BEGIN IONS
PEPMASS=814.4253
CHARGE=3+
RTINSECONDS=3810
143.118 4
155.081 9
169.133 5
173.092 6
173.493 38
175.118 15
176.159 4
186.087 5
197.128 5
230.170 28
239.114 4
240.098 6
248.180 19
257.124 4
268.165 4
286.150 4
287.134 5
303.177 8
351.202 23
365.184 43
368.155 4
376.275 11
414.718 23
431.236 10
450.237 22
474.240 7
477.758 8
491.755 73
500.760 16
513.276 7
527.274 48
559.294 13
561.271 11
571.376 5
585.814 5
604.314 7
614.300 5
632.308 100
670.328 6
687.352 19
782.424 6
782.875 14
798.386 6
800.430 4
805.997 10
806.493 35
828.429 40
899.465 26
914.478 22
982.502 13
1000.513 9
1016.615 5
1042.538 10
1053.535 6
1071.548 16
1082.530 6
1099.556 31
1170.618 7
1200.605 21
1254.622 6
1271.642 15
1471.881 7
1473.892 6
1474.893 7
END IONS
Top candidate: (+229.16)-EDSAPVATAVATGQVQQQQQR
Match confidence: 0.99
Also possible: none found
Modified residues: a TMT 6/10/11-plex tag on the N-terminus
Molecular formula: C98[13C]4H170N31[15N]O37
Theoretical neutral mass: 2440.2509 Da
Precursor mass error: +1.3 ppm
Matched intensity: 53%
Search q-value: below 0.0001
Precursor neutral mass: 2440.254 Da
Residues the ladder does not order: E1-D2, P5-V6, V15-Q16
Assignments: 155.081 -> internal-AT-H2O, 169.133 -> internal-PV-CO, 173.092 -> internal-AT, 175.118 -> y1, 186.087 -> internal-GQ, 197.128 -> internal-PV, 230.170 -> whole tag, 257.124 -> internal-QQ, 268.165 -> internal-APV, 286.150 -> y2-NH3, 287.134 -> internal-TGQ, 303.177 -> y2, 431.236 -> y3, 474.240 -> b2, 559.294 -> y4, 561.271 -> b3, 604.314 -> a4, 614.300 -> b4-H2O, 632.308 -> b4, 670.328 -> y5-NH3, 687.352 -> y5, 798.386 -> y6-NH3, 800.430 -> a6, 828.429 -> b6, 899.465 -> b7, 914.478 -> y7, 982.502 -> b8-H2O, 1000.513 -> b8, 1042.538 -> y8, 1053.535 -> b9-H2O, 1071.548 -> b9, 1082.530 -> y9-NH3, 1099.556 -> y9, 1170.618 -> b10, 1200.605 -> y10, 1254.622 -> y11-NH3, 1271.642 -> y11

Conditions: The sample is from Sus scrofa domesticus. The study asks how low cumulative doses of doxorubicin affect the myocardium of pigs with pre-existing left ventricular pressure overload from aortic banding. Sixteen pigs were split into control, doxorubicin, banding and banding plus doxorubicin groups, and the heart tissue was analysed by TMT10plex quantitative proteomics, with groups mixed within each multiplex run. Experimental condition: strain: Large White; material: myocardial tissue. Digestion: trypsin. Precursors were fragmented using HCD; instrument: Orbitrap Fusion.